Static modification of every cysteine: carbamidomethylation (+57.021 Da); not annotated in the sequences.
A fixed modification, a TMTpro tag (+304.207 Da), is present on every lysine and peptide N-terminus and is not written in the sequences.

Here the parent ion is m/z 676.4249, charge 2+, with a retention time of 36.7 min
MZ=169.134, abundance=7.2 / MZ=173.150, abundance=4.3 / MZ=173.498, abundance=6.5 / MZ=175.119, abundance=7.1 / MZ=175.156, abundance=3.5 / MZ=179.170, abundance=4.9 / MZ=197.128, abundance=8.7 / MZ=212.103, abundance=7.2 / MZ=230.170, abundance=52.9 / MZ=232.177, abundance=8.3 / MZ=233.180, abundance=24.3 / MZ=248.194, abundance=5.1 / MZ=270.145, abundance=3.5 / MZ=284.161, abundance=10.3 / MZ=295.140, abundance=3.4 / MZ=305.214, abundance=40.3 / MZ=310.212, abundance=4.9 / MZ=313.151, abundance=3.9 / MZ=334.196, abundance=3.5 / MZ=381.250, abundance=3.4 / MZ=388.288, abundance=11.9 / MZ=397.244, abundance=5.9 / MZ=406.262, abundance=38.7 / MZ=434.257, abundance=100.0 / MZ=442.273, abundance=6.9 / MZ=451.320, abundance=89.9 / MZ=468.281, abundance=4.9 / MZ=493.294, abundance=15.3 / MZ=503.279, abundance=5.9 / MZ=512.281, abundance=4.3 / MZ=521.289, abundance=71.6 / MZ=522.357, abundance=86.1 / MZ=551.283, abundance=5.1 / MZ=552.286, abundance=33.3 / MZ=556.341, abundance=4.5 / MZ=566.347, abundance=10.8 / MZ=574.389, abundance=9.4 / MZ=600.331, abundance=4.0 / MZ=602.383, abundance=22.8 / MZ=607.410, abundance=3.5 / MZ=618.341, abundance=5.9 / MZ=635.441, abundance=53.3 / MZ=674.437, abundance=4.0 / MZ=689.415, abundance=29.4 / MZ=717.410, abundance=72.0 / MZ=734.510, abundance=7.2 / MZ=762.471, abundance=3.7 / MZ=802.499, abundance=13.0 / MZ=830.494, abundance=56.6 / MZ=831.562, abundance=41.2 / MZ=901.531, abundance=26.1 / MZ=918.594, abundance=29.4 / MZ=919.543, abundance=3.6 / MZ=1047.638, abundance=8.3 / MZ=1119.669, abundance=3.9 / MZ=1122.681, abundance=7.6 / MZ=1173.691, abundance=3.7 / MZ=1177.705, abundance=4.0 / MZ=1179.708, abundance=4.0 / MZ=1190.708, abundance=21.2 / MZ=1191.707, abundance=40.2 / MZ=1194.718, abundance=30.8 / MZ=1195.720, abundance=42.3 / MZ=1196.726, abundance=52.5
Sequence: ESPVIAK
Confidence: 95%
Chemical formula: C49[13C]14H108N10[15N]4O17 | Calculated mass: 1350.8368 Da | Mass error: -1.1 ppm | Cleavages seen: 6 of 6 | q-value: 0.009 | Species: Rattus norvegicus | Measured neutral mass: 1350.835 Da
Peak annotations: [(169.134, "int(PV-CO)"), (197.128, "int(PV)"), (284.161, "int(SPV)"), (305.214, "tag ion"), (310.212, "int(PVI)"), (381.250, "int(PVIA)"), (397.244, "int(SPVI)"), (406.262, "a1"), (434.257, "b1"), (451.320, "y1"), (493.294, "a2"), (503.279, "b2-H2O"), (521.289, "b2"), (522.357, "y2"), (600.331, "b3-H2O"), (618.341, "b3"), (635.441, "y3"), (689.415, "a4"), (717.410, "b4"), (734.510, "y4"), (802.499, "a5"), (830.494, "b5"), (831.562, "y5"), (901.531, "b6"), (918.594, "y6")]

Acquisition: Sampled organism(s): Rattus norvegicus. Sample conditions: material: whole brain. Protease: trypsin. The peptide ions were fragmented by HCD; the mass spectrometer was Orbitrap Fusion.